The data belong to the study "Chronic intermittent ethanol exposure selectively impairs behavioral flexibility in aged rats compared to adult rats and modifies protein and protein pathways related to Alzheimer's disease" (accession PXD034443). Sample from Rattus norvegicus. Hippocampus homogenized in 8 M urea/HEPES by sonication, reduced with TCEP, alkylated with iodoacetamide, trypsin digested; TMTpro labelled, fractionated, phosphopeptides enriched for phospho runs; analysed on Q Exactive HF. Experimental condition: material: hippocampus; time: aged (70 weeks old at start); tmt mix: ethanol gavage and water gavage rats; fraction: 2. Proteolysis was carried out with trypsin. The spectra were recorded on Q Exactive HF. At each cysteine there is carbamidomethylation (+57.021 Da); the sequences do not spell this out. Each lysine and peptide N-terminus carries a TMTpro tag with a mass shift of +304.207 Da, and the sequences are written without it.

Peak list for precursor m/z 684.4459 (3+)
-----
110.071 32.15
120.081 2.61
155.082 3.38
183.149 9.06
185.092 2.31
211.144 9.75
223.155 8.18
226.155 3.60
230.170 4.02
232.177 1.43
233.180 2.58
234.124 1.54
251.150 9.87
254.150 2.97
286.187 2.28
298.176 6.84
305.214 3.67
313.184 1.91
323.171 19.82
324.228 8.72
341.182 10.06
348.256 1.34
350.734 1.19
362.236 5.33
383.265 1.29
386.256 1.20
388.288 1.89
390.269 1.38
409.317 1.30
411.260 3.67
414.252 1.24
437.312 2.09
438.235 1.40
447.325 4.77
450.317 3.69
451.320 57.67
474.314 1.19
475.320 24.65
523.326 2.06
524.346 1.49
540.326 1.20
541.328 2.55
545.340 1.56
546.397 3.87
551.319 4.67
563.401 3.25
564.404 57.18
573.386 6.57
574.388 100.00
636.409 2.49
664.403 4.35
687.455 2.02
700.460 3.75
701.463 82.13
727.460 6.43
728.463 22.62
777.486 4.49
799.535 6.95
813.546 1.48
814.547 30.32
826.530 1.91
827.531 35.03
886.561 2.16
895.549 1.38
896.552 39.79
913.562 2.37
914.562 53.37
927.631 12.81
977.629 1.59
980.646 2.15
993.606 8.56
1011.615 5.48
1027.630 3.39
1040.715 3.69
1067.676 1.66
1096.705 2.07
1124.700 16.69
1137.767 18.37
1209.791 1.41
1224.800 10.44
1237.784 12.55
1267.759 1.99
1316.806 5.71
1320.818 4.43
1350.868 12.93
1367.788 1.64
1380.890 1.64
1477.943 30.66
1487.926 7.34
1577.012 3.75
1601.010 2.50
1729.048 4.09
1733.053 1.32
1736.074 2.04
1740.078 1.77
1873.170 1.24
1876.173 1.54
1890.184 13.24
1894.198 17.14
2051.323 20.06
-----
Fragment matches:
ion	m/z
immonium H	110.071
int(PG)	155.082
int(PL-CO)	183.149
int(SP)	185.092
int(PL)	211.144
int(LH-CO)	223.155
int(LH)	251.150
int(VPG)	254.150
int(SPL)	298.176
cleaved tag	305.214
int(PLL)	324.228
int(PGVS)	341.182
b1+	362.236
int(SPLL)	411.260
int(PLLL)	437.312
int(PGVSP)	438.235
a2+	447.325
y1+	451.320
b2+	475.320
a3+	546.397
int(PGVSPL)	551.319
y2+	564.404
b3+	574.388
int(PLLLHI)	687.455
y3+	701.463
b5+	728.463
a6+	799.535
y4+	814.547
b6+	827.531
b7-H2O+	896.552
b7+	914.562
y5+	927.631
b8-H2O+	993.606
b8+	1011.615
y6+	1040.715
a9+	1096.705
b9+	1124.700
y7+	1137.767
a10+	1209.791
y8+	1224.800
b10+	1237.784
b11+	1350.868
y10+	1380.890
y11+	1477.943
b12+	1487.926
y12+	1577.012
b13+	1601.010
p+	2051.323
Best hit: GIVPGVSPLLLHIK - 99%
Modifications: only the fixed ones; Formula: C85[13C]14H169N19[15N]4O22; Calculated monoisotopic mass: 2050.3164 Da; Mass error: -0.2 ppm; Share of listed intensity explained: 83%; Backbone bonds with an ion: 13 of 13; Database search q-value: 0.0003; Species: Rattus norvegicus; Observed mass: 2050.316 Da